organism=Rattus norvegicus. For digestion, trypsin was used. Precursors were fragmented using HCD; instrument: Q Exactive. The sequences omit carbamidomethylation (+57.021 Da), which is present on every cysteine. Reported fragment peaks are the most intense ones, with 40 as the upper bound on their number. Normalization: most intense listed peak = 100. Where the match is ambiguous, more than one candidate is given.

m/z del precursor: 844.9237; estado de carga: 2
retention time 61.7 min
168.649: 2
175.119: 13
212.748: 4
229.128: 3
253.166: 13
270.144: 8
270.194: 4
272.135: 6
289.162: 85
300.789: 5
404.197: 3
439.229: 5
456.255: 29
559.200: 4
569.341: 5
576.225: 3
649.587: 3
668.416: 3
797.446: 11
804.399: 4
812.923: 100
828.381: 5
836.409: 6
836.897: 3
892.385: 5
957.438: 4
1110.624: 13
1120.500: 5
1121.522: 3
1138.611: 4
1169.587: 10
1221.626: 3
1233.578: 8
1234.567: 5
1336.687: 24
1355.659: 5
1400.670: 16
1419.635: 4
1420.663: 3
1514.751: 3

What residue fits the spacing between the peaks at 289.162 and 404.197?
The difference is 115.035, which corresponds to aspartate (D), residue mass 115.027.

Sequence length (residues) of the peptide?
Peptide length = 14 residues.

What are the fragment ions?
175.119	y1 +R
289.162	y2 +N
404.197	y3 +D
892.385	y7
1120.500	y9 +VE
1233.578	y10 +I
1419.635	y12 +AD
270.194	b2 +IR
456.255	b4 +AD
569.341	b5 +I
668.416	b6 +V
797.446	b7 +E
1138.611	b10 +NQV
1400.670	b12 +M[+15.9949]D
1514.751	b13 +N
272.135	y2-NH3
957.438	y8-CH4SO
1169.587	y10-CH4SO
1355.659	y12-CH4SO
253.166	b2-NH3
439.229	b4-NH3
1336.687	b12-CH4SO
1110.624	a10
812.923	parent-CH4SO++
836.409	parent-NH3++

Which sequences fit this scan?
IRADIVENQVM[+15.9949]DNR
Estimated confidence: confident, 99%

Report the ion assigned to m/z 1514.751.
m/z 1514.751, ion b13, the first 13 residues (IRADIVENQVMDN), charge 1+.

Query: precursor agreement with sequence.
Taking 844.9229 as the calculated m/z, the error equals +1.0 ppm.